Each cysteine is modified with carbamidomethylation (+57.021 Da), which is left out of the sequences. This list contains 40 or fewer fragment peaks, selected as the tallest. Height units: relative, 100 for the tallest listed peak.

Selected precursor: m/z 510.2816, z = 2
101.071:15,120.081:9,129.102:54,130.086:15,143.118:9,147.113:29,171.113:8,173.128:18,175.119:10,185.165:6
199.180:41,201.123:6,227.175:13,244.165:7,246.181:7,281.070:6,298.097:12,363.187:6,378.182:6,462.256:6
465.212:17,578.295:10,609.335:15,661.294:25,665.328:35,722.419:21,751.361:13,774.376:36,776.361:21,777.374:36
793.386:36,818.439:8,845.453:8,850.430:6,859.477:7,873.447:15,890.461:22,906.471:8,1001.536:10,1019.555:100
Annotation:
147.11 → y1
378.18 → y3
465.21 → y4
578.30 → y5
665.33 → y6
793.39 → y7
906.47 → y8
227.18 → b2
873.45 → b8
129.10 → y1-H2O
130.09 → y1-NH3
201.12 → y2-NH3
776.36 → y7-NH3
199.18 → a2
845.45 → a8
1019.56 → precursor
101.07 → Q immonium
Putative IDs:
- LLQSLSCAK 99%
PTMs: only the fixed ones
Elemental formula: C43H78N12O14S
Bonds covered: 7 of 8
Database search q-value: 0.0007
Neutral mass: 1018.549 Da
Order not fixed by the main ion series: C7-A8

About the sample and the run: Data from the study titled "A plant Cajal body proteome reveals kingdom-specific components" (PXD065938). The origin of the sample is Nicotiana benthamiana. Conditions of this sample: material: leaf nuclear fractions and isolated Cajal bodies; extract: fluorescence-activated sorted nuclei and particles, crosslink reversed; method: label-free, Orbitrap Exploris 480, top20 HCD; pooled peak list. Digestion was done with trypsin. Fragment m/z values are singly charged equivalents where a charge could be assigned, and as recorded otherwise.